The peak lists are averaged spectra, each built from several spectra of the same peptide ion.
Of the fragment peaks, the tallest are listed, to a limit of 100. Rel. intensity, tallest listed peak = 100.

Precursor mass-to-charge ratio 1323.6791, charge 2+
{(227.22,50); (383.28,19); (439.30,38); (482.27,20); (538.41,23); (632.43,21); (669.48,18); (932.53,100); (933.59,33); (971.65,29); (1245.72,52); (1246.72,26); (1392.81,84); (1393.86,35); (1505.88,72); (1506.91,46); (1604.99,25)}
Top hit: IIETVGDNEAVLFEALSVNDEIQK, probability 0.90
Modifications: none
Elemental formula: C116H188N28O42
Monoisotopic mass: 2645.3436 Da
Share of listed intensity explained: 92%
Residues whose order the peaks leave open: E3-E9, E14-L16, S17-N19, D20-K24
Peaks accounted for: b_2 = 227.22, b_4-H2O = 439.30, b_5-H2O = 538.41, y_5 = 632.43, y_8 = 932.53, y_8 M+1 = 933.59, b_9 = 971.65, y_11 = 1245.72, y_11 M+1 = 1246.72, y_12 = 1392.81, y_12 M+1 = 1393.86, y_13 = 1505.88, y_13 M+1 = 1506.91, y_14 = 1604.99

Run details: Sample source (organism): Zea mays. The data were collected using HCD fragmentation. Expect fragment mass errors of up to 0.5 m/z.